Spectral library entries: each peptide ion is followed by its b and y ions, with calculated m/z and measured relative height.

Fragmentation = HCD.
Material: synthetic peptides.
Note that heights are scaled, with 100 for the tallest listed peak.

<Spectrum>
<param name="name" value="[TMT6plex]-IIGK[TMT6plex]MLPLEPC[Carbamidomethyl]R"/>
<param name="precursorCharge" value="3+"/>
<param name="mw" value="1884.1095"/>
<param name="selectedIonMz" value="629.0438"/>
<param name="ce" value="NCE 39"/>
<mz>175.119 335.150 343.254 386.195 432.202 435.812 456.338 501.333 513.360 557.875 561.245 606.401 662.943 674.329 686.886 715.396 727.464 771.382 771.939 856.006 870.618 884.466 1001.658 1015.506 1114.742</mz>
<rel>41 2 50 2 97 26 16 58 4 100 5 8 28 4 3 17 54 43 31 6 1 7 2 6 2</rel>
<annotation>"y1" "y2" "b1" "y6^2" "y3" "b4^2" "b2" "b5^2" "b3" "b6^2" "y4" "b7^2" "b8^2" "y5" "y9^2" "y10^2" "b9^2" "y6" "y11^2" "b11^2" "b4" "y7" "b5" "y8" "b6"</annotation>
</Spectrum>

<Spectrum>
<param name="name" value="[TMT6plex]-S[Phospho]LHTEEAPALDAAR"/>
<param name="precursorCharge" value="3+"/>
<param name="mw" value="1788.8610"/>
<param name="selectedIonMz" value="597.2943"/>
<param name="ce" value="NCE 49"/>
<mz>175.119 246.156 317.193 324.159 357.201 374.683 397.169 432.220 439.205 503.726 510.253 545.304 616.341 647.312 713.394 784.431 913.474 1042.516</mz>
<rel>64 7 100 28 1 9 19 14 4 2 3 11 18 3 18 4 2 1</rel>
<annotation>"y1" "y2" "y3" "b3^2" "y7^2" "b4^2" "b1" "y4" "b5^2" "b6^2" "b2" "y5" "y6" "b3" "y7" "y8" "y9" "y10"</annotation>
</Spectrum>

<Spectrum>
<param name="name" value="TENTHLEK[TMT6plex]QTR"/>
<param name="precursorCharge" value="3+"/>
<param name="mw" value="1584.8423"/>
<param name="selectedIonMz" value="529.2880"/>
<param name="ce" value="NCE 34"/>
<mz>175.119 231.098 345.140 381.245 445.766 446.188 502.309 570.838 583.247 591.819 621.362 678.383 742.905</mz>
<rel>10 24 6 10 32 4 60 61 5 3 36 100 9</rel>
<annotation>"y1" "b2" "b3" "y4^2" "y5^2" "b4" "y6^2" "y7^2" "b5" "b8^2" "y8^2" "y9^2" "y10^2"</annotation>
</Spectrum>

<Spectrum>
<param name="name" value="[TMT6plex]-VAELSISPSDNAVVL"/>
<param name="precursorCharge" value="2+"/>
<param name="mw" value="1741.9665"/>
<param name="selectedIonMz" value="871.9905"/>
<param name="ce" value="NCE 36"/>
<mz>132.102 231.170 329.239 330.239 400.276 401.276 529.318 642.402 729.434 842.518 929.551 1113.635 1228.662 1342.705 1343.705 1413.742 1414.742 1512.811</mz>
<rel>1 9 12 1 8 2 26 30 61 51 100 3 5 3 2 5 2 1</rel>
<annotation>"y1" "y2" "b1" "y3" "b2" "y4" "b3" "b4" "b5" "b6" "b7" "b9" "b10" "b11" "y13" "b12" "y14" "b13"</annotation>
</Spectrum>

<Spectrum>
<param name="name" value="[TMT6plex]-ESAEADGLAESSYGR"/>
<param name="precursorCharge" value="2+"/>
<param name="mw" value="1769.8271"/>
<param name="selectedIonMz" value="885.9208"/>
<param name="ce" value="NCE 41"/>
<mz>175.119 232.140 359.213 395.204 446.245 482.236 517.282 569.268 646.325 698.310 717.362 769.348 832.389 882.432 889.410 939.453 1002.494 1054.480 1073.531 1125.517 1202.574 1254.560 1289.606 1325.597 1412.629</mz>
<rel>34 9 44 12 32 10 27 41 40 6 13 9 43 4 64 100 20 8 9 13 5 6 2 4 11</rel>
<annotation>"y1" "y2" "b1" "y3" "b2" "y4" "b3" "y5" "b4" "y6" "b5" "y7" "b6" "y8" "b7" "y9" "b8" "y10" "b9" "y11" "b10" "y12" "b11" "y13" "y14"</annotation>
</Spectrum>

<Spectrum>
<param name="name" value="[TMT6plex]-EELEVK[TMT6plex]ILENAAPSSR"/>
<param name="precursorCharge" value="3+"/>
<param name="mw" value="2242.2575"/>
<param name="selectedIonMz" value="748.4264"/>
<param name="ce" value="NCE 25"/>
<mz>175.119 359.213 446.236 488.255 517.273 588.310 593.858 601.339 650.400 702.353 706.942 730.382 757.449 771.463 828.485 829.450 831.396 864.003 878.512 899.522 943.033 944.480 1035.080 1057.564</mz>
<rel>33 13 33 27 20 7 47 7 53 40 40 60 60 67 27 13 27 40 33 100 27 33 27 20</rel>
<annotation>"y1" "b1" "y4" "b2" "y5" "y6" "b6^2" "b3" "b7^2" "y7" "b8^2" "b4" "y12^2" "b9^2" "b10^2" "b5" "y8" "b11^2" "y14^2" "b12^2" "y15^2" "y9" "b15^2" "y10"</annotation>
</Spectrum>

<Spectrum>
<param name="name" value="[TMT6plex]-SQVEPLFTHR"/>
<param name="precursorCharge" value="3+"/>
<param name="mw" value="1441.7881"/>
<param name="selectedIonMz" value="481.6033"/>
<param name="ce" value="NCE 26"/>
<mz>175.119 207.116 280.651 312.178 317.202 337.193 385.719 413.226 445.261 544.329 560.294 673.372 770.425 883.509 899.473</mz>
<rel>9 2 5 3 1 15 71 17 56 74 55 98 100 6 5</rel>
<annotation>"y1" "y3^2" "y4^2" "y2" "b1" "y5^2" "y6^2" "y3" "b2" "b3" "y4" "b4" "b5" "b6" "y7"</annotation>
</Spectrum>

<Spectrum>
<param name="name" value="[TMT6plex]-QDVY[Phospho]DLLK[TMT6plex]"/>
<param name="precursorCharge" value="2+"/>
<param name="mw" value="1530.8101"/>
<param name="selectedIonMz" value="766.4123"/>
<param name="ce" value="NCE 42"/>
<mz>358.229 359.239 376.276 473.256 489.360 572.324 602.444 717.471 815.354 930.381 960.500 1043.465 1059.569 1156.549 1174.596</mz>
<rel>43 3 85 100 31 24 40 10 10 42 6 9 6 6 4</rel>
<annotation>"b1" "y4^2" "y1" "b2" "y2" "b3" "y3" "y4" "b4" "b5" "y5" "b6" "y6" "b7" "y7"</annotation>
</Spectrum>

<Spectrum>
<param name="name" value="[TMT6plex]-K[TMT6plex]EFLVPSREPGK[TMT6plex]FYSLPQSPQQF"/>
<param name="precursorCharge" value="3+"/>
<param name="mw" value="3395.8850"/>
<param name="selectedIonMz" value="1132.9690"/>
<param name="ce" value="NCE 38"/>
<mz>166.086 294.145 358.739 422.203 432.273 488.815 519.256 538.349 587.428 606.288 708.442 716.471 772.964 831.400 863.539 976.623 1028.630 1075.692 1102.164 1183.696 1227.212 1283.754 1332.280 1396.309 1439.825</mz>
<rel>28 53 6 11 14 24 100 30 45 36 17 36 26 46 33 66 15 88 20 33 59 43 10 23 9</rel>
<annotation>"y1" "y2" "b2^2" "y3" "b3^2" "b4^2" "y4" "b5^2" "b1" "y5" "b8^2" "b2" "b9^2" "y7" "b3" "b4" "b12^2" "b5" "b13^2" "b14^2" "b15^2" "b16^2" "b17^2" "b18^2" "b19^2"</annotation>
</Spectrum>